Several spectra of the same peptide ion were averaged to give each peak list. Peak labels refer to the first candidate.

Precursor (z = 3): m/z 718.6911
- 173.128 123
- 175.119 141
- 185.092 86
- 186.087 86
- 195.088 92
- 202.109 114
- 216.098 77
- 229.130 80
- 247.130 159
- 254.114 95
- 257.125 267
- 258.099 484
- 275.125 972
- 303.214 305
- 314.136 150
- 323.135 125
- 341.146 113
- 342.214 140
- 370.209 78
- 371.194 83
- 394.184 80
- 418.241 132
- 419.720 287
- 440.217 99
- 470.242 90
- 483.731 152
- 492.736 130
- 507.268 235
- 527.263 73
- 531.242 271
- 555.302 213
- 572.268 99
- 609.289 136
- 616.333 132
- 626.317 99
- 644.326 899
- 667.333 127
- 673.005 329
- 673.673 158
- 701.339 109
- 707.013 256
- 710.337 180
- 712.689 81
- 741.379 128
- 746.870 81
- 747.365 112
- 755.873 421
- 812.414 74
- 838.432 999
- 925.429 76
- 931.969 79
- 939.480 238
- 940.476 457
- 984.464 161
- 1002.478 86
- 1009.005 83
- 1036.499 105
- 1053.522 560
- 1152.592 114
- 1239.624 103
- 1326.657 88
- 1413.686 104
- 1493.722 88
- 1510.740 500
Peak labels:
  185.09 int(PS)
  186.09 int(GGA)
  195.09 b4^2
  216.10 int(NT)
  247.13 a2
  257.13 int(GGAA)
  275.13 b2
  303.21 y2
  314.14 b3-18
  371.19 b8^2
  418.24 y3
  419.72 y6^2
  470.24 y7^2
  492.74 b11-18^2
  527.26 y8^2
  531.24 b6
  555.30 y4
  572.27 int(PSSSVN)
  616.33 a7
  626.32 b7-18
  644.33 b7
  673.01 y19^3
  712.69 p-18^3
  741.38 b8
  746.87 y13-18^2
  747.37 y13-17^2
  755.87 y13^2
  812.41 y14^2
  838.43 y6
  931.97 y18-17^2
  939.48 y7
  940.48 y18^2
  984.46 b11-18
  1002.48 b11
  1009.01 y19^2
  1036.50 y8-17
  1053.52 y8
  1152.59 y9
  1239.62 y10
  1326.66 y11
  1413.69 b15
  1493.72 y13-17
  1510.74 y13
Top hit: HHGGAALPSSSVNTPWHDRK, confident, 99%
Elemental formula: C93H140N32O28
Calculated mass: 2153.0515 Da
Share of listed intensity explained: 76%
Species: Escherichia coli

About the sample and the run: This sample is of Escherichia coli origin. Acquired with HCD fragmentation.